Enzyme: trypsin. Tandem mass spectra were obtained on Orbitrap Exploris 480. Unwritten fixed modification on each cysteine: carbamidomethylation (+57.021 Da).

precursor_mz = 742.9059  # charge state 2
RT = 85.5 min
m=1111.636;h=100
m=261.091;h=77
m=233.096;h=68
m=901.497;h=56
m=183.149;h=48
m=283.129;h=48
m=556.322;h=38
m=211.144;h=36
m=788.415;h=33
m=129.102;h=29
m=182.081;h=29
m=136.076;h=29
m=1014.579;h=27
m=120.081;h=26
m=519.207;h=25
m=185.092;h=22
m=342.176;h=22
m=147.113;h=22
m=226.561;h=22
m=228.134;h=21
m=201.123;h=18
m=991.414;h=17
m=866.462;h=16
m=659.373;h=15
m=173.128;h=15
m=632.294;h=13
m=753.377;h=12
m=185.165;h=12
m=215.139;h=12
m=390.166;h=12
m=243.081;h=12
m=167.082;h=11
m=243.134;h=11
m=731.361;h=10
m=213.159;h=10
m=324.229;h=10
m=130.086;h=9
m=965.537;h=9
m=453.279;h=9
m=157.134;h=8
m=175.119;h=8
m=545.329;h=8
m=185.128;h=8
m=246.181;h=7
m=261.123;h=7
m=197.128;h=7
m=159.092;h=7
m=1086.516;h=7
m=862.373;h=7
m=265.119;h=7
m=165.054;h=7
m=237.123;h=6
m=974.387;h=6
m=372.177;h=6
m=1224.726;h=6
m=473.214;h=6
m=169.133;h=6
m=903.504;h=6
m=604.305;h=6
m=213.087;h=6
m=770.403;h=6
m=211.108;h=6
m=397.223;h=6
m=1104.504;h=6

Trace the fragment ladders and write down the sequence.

From precursor m/z 742.9059 and charge 2+, the neutral mass comes to 1483.797 Da.

y ions, from the C-terminus, starting at water plus a proton (19.018):
y1 147.113: +128.095 = K
y2 246.181: +99.068 = V
y? 545.329: +299.148 = a gap that may be L/I + W (this step gives no order)
y? 659.373: +114.044 = N
y? 788.415: +129.042 = E
y? 901.497: +113.082 = L/I
y? 1014.579: +113.082 = L/I
y? 1111.636: +97.057 = P
y? 1224.726: +113.090 = L/I
MH+ minus the last y ion: 260.08 = a gap that may be E + M (this step gives no order)

Reading, N- to C-terminus: [260.08 Da]LPLLEN[299.148 Da]VK (unresolved stretches are given as masses). L is written for L/I.

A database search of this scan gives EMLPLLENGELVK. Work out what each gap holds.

Gap 260.08 -> EM (260.083)
Gap 299.148 -> GEL (299.148)
Its calculated mass is 1483.796 Da, and the precursor gives 1483.797.

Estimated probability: 99%
Labelled peaks: y10 1111.64, b2 261.09, a2 233.10, y8 901.50, internal-LP-CO 183.15, y10²⁺ 556.32, internal-LP 211.14, y7 788.42, y1-H2O 129.10, y9 1014.58, y1 147.11, y6 659.37, internal-LV-CO 185.17, internal-LE-CO 215.14, b2-H2O 243.08, internal-LE 243.13, internal-LV 213.16, internal-LPL 324.23, y1-NH3 130.09, y5 545.33, y2 246.18, y11 1224.73, y7-H2O 770.40